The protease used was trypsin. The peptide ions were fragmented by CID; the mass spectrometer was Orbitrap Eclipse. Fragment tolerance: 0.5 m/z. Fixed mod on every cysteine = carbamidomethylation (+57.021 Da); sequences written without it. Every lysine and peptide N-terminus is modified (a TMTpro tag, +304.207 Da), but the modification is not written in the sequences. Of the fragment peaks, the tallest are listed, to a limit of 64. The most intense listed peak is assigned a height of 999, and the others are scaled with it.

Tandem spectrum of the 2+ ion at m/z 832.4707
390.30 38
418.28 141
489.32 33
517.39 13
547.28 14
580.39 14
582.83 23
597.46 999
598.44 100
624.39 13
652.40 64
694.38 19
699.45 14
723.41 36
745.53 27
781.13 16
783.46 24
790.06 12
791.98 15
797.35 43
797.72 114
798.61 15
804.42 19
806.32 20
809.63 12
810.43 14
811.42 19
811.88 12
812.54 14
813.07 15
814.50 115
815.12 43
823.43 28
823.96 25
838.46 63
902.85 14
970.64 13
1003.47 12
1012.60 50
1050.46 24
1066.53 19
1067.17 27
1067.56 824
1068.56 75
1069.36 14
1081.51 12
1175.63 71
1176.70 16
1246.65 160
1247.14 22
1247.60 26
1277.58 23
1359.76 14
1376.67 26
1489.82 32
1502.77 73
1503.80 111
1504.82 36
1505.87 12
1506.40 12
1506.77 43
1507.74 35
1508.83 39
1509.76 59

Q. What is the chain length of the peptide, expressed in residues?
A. 12 residues in total.

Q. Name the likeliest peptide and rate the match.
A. IAYADNDPIVLR [very high, 99%]

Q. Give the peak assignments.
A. {"a1": 390.30, "b1": 418.28, "b2": 489.32, "y5": 597.46, "y5+i": 598.44, "b3": 652.40, "b4": 723.41, "precursor-H2O^2": 823.43, "b5": 838.46, "y9": 1012.60, "b7-NH3": 1050.46, "b7": 1067.56, "b7+i": 1068.56, "y10": 1175.63, "y10+i": 1176.70, "y11": 1246.65, "b9": 1277.58, "b10": 1376.67, "b11": 1489.82}